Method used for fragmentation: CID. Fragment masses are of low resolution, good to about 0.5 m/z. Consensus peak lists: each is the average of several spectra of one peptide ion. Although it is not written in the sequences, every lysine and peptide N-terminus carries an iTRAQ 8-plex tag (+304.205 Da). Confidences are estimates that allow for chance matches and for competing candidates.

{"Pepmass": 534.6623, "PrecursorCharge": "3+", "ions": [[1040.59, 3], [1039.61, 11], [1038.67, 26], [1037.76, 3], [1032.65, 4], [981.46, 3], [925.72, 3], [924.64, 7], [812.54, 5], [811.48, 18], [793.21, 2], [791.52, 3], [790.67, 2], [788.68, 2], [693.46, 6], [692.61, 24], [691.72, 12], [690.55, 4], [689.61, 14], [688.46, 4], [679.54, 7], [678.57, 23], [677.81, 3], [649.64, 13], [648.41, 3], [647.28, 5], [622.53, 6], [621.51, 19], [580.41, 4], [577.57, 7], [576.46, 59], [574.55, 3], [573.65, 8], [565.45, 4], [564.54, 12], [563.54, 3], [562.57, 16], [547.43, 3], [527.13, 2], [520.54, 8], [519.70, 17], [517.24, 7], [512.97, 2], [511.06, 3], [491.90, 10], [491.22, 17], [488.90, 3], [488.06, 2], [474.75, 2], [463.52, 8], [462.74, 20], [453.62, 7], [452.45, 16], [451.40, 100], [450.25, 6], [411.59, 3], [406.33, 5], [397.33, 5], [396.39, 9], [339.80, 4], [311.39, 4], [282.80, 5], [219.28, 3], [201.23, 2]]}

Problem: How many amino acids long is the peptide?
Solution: It has 9 residues.

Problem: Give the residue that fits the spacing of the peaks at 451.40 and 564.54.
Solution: Observed difference: 113.14. Matching residue: leucine or isoleucine (L/I). Residue mass: 113.08.

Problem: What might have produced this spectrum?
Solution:
1. LETYLGGIK: very high, 99%

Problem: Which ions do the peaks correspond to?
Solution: 451.40 [y1], 564.54 [y2], 282.80 [y2(2+)], 621.51 [y3], 678.57 [y4], 339.80 [y4(2+)], 791.52 [y5], 396.39 [y5(2+)], 811.48 [b4], 406.33 [b4(2+)], 924.64 [b5], 462.74 [b5(2+)], 491.22 [b6(2+)], 1038.67 [b7], 576.46 [b8(2+)], 1037.76 [y7-H2O], 452.45 [y1 iso1], 565.45 [y2 iso1], 622.53 [y3 iso1], 679.54 [y4 iso1], 812.54 [b4 iso1], 925.72 [b5 iso1], 1039.61 [b7 iso1]

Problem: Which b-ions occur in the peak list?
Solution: b4, b5, b6, b7 and b8.

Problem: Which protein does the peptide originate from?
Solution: Small ribosomal subunit protein uS2c (rps2, P56797), residues 148 to 156.